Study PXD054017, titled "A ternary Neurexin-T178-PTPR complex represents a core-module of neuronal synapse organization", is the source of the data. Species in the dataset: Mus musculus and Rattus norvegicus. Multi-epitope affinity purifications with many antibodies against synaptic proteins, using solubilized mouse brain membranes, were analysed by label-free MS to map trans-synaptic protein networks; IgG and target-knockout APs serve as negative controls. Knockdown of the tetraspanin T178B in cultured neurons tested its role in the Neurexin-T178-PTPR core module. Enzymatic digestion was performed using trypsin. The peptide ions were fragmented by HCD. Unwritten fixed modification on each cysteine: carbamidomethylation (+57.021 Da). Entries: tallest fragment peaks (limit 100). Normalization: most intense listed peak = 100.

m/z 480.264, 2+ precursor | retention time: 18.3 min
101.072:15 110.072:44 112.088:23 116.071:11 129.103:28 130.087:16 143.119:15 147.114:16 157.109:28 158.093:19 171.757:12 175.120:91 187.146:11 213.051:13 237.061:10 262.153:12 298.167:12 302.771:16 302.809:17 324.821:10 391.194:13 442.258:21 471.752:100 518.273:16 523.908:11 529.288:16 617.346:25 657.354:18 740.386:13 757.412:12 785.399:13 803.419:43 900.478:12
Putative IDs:
  RWVSQQR (99%)
Intensity explained: 60%
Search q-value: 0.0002
Peak annotations: 101.072 immonium Q; 112.088 immonium R-NH3; 157.109 y1-H2O; 158.093 y1-NH3; 175.120 y1; 442.258 b3; 471.752 precursor-NH3^2; 518.273 y4; 529.288 b4; 617.346 y5; 657.354 b5; 757.412 a6; 785.399 b6; 803.419 y6